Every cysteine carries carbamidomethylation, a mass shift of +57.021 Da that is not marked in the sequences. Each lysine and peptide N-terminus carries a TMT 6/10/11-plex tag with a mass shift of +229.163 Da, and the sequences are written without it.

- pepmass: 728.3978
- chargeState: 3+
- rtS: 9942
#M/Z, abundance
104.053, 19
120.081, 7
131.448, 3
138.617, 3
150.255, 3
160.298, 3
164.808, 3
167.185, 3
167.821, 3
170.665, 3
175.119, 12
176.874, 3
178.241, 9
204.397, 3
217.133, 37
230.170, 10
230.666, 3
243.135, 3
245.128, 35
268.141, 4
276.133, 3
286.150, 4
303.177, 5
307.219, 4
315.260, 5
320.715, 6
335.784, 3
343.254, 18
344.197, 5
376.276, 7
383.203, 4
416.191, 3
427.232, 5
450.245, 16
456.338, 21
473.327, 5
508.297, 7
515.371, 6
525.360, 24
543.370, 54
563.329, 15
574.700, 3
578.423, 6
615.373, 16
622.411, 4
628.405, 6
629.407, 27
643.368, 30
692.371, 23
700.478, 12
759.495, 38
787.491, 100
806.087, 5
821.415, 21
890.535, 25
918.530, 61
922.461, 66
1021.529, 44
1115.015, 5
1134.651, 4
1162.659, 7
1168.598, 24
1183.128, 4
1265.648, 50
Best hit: LLSPFMPFVTEELFQR
Est. probability: 99%
Not ruled out: -
Calculated monoisotopic mass: 2182.1699 Da
Intensity explained: 79%
Bonds covered: 14 of 15
Protein: Valine--tRNA ligase (VARS1, A0ABI7Y7N7)
Organism: Felis catus
Observed mass: 2182.172 Da
Stretches of unproven order: P4-F5
Assigned peaks: [(175.119, "y1 +R"), (303.177, "y2 +Q"), (450.245, "y3 +F"), (563.329, "y4 +L"), (692.371, "y5 +E"), (821.415, "y6 +E"), (922.461, "y7 +T"), (1021.529, "y8 +V"), (1168.598, "y9 +F"), (1265.648, "y10 +P"), (343.254, "b1 +L"), (456.338, "b2 +L"), (543.370, "b3 +S"), (787.491, "b5 +PF"), (918.530, "b6 +M"), (1162.659, "b8 +PF"), (286.150, "y2-NH3"), (525.360, "b3-H2O"), (622.411, "b4-H2O"), (315.260, "a1"), (515.371, "a3"), (759.495, "a5"), (890.535, "a6"), (1134.651, "a8"), (217.133, "PF-CO internal"), (243.135, "EL internal"), (245.128, "PF internal"), (276.133, "FQ internal"), (344.197, "PFV internal"), (104.053, "Imm-M"), (120.081, "Imm-F"), (230.170, "whole tag")]

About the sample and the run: Species: Felis catus. The sample: material: kidney medulla. Cleavage enzyme: trypsin. Instrument for these spectra: Orbitrap Fusion Lumos.